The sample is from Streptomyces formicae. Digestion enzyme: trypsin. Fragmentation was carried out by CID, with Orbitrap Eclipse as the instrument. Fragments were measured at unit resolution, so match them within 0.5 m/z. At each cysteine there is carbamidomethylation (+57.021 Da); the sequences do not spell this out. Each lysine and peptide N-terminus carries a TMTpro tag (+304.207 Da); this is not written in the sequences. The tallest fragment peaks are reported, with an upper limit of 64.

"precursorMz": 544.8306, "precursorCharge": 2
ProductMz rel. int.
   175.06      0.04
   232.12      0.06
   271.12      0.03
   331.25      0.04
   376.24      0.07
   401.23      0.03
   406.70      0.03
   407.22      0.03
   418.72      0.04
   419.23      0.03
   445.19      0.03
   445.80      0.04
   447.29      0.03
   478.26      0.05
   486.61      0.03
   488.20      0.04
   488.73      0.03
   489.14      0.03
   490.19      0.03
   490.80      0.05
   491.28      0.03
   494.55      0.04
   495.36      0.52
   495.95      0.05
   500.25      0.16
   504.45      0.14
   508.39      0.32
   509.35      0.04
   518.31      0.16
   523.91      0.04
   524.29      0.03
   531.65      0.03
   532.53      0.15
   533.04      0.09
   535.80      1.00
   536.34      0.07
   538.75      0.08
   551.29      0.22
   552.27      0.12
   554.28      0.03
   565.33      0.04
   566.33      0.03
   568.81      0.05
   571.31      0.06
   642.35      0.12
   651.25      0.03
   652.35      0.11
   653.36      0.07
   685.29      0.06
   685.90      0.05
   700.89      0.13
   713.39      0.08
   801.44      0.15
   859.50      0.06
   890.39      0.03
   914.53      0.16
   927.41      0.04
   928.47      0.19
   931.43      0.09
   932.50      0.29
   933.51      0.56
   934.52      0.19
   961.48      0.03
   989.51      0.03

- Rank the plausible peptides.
  AAAPWLR
Probability: 0.95
Runners-up: nothing close

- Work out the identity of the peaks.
  y1 (175.06); y2-NH3 (271.12); b1 (376.24); a2 (419.23); b2 (447.29); b3-H2O (500.25); b3 (518.31); prec-H2O^2 (535.80); y4-NH3 (554.28); y4 (571.31); y5 (642.35); y6 (713.39); b5 (801.44); b6 (914.53)